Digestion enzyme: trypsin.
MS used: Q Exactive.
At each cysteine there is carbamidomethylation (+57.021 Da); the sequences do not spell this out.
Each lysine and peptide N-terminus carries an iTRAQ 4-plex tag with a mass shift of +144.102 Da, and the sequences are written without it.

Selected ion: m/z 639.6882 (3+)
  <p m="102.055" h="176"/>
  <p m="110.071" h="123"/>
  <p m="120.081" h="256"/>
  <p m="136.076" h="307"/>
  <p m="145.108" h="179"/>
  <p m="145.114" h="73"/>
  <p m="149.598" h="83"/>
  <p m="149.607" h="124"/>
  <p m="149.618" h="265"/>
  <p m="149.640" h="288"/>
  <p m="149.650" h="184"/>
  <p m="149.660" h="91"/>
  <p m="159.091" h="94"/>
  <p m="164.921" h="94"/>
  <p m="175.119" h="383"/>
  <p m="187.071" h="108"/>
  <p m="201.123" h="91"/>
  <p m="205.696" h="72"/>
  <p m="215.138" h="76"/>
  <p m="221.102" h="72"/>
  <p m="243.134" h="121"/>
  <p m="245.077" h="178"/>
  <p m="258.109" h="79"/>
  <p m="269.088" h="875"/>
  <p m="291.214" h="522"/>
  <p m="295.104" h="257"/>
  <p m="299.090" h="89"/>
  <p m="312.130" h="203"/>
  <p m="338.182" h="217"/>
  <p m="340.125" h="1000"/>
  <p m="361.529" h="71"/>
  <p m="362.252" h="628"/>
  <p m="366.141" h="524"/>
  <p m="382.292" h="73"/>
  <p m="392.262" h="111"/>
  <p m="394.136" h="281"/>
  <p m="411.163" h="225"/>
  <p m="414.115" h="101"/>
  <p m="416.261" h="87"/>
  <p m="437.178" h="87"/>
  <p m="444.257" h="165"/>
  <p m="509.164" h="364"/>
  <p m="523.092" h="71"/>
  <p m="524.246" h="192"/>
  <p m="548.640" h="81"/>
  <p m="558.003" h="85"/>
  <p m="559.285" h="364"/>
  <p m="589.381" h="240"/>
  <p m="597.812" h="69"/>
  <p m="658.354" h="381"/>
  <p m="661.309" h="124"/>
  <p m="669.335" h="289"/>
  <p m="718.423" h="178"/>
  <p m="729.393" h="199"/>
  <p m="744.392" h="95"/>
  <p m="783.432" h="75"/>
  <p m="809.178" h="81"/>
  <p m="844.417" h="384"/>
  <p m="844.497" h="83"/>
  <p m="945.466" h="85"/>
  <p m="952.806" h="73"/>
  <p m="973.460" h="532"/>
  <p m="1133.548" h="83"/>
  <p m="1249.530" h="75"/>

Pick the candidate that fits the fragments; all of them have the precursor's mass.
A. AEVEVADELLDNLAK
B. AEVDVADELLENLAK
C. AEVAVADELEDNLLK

Which one? B, AEVDVADELLENLAK. Matching the b and y ions to the spectrum gives 4 for A, 11 for B and 2 for C.

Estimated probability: 0.99
Peaks accounted for: 291.21 -> y1, 362.25 -> y2, 589.38 -> y4, 718.42 -> y5, 416.26 -> y6²⁺, 444.26 -> b3, 559.29 -> b4, 658.35 -> b5, 729.39 -> b6, 844.42 -> b7, 973.46 -> b8, 945.47 -> a8, 102.06 -> E immonium, 145.11 -> whole tag